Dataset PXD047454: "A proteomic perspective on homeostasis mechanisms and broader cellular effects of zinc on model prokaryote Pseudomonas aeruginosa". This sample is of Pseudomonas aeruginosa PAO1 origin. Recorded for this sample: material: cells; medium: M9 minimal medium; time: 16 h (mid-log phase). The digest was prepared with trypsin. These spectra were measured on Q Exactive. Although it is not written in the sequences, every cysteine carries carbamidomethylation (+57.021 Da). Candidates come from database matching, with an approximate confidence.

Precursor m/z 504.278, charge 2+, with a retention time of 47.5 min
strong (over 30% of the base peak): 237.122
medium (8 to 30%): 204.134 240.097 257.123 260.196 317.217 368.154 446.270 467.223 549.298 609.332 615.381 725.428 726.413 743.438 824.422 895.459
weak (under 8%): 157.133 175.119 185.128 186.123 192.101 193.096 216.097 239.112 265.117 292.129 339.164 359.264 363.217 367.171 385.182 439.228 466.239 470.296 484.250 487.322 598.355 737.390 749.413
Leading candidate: TYQQQVLK [0.99]
Elemental formula: C45H74N12O14
Monoisotopic mass: 1006.5447 Da
Share of listed intensity explained: 48%
Cleavages seen: 5 of 7
Species: Pseudomonas aeruginosa
Residues whose order the peaks leave open: T1-Y2, L7-K8
Assigned peaks: 260.196 y2; 359.264 y3; 487.322 y4; 615.381 y5; 743.438 y6; 265.117 b2; 470.296 y4-NH3; 598.355 y5-NH3; 726.413 y6-NH3; 237.122 a2; 257.123 int. QQ; 292.129 int. YQ; 385.182 int. QQQ; 484.250 int. QQQV
Looks chimeric with: LASQYTVAR [z=2] - 175.119 y1; 185.128 b2; 446.270 y4; 609.332 y5; 737.390 y6; 824.422 y7; 895.459 y8